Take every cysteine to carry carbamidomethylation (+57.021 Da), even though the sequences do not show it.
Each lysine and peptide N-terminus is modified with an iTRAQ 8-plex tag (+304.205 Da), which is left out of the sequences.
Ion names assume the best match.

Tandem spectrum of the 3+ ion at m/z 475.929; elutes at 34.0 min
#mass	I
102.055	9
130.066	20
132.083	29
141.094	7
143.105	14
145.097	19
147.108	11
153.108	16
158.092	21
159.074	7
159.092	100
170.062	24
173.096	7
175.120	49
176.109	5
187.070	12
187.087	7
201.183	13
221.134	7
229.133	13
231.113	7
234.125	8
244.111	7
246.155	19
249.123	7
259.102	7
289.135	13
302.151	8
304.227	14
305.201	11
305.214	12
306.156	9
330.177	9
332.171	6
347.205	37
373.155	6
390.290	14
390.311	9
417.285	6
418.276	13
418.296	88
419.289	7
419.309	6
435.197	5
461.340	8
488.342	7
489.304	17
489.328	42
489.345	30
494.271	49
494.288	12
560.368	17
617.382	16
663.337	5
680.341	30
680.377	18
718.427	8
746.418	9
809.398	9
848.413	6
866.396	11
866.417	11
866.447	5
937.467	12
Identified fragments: y1 (175.120) | y2 (246.155) | y3 (347.205) | y4 (494.271) | y5 (680.341) | y6 (809.398) | y7 (866.417) | y8 (937.467) | b1 (418.296) | b2 (489.328) | b3 (560.368) | b4 (617.382) | b5 (746.418) | y1-NH3 (158.092) | y2-NH3 (229.133) | y3-NH3 (330.177) | y5-NH3 (663.337) | y5-NH3++ (332.171) | y7-H2O (848.413) | a1 (390.311) | a2 (461.340) | a5 (718.427) | int(GE-CO) (159.074) | int(GE) (187.070) | int(FT-H2O) (231.113) | int(FT) (249.123) | int(GEW) (373.155) | int(WFT) (435.197) | Imm-E (102.055) | Imm-W (159.092) | whole tag (305.214)
Proposed peptide: LAAGEWFTAR (confidence 99%)
Modifications: only the fixed ones
Bonds covered: 9 of 9
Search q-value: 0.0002
Order not fixed by the main ion series: none

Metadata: Sample organism: Arachis hypogaea. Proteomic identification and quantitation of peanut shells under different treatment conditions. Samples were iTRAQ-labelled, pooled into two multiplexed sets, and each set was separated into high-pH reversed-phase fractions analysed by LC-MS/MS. Conditions of this sample: run type: fraction series; material: shell; extract: high-pH reversed-phase peptide fraction; itraq channels: mixed treatment conditions. Digestion: trypsin. What were the spectra measured on? TripleTOF 5600.